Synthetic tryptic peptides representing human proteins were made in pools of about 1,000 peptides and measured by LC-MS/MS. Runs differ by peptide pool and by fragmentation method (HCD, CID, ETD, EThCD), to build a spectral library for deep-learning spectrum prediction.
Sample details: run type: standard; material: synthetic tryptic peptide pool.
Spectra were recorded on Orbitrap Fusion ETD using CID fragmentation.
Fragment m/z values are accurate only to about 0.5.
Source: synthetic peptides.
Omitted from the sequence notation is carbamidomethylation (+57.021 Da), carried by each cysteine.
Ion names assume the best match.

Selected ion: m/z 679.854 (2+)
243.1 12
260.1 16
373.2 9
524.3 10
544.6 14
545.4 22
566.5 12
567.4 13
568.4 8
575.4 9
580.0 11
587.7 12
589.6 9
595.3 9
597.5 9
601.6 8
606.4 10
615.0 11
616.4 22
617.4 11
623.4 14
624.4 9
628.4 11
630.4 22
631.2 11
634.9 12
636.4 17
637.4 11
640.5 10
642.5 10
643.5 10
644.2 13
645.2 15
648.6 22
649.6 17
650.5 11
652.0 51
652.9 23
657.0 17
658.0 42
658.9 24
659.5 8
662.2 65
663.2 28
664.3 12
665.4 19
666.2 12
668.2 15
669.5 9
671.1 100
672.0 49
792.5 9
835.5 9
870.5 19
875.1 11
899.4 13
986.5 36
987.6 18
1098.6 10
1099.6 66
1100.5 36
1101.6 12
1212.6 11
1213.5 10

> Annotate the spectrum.
y2-NH3: 243.1
b2 or y2: 260.1
b3: 373.2
y4: 524.3
y10++: 630.4
precursor-H2O++: 671.1
b7: 835.5
y7: 899.4
y8: 986.5
y8 isotope: 987.6
y9: 1099.6
y9 isotope: 1100.5
b10: 1212.6
b10 isotope: 1213.5

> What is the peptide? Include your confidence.
VCLSDLFTYLK (prob. 0.99)

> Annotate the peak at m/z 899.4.
The peak at m/z 899.4 is y7: the last 7 residues (DLFTYLK), charge 1+.

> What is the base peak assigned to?
At m/z 671.1: precursor-H2O++, corresponding to the whole peptide after loss of water.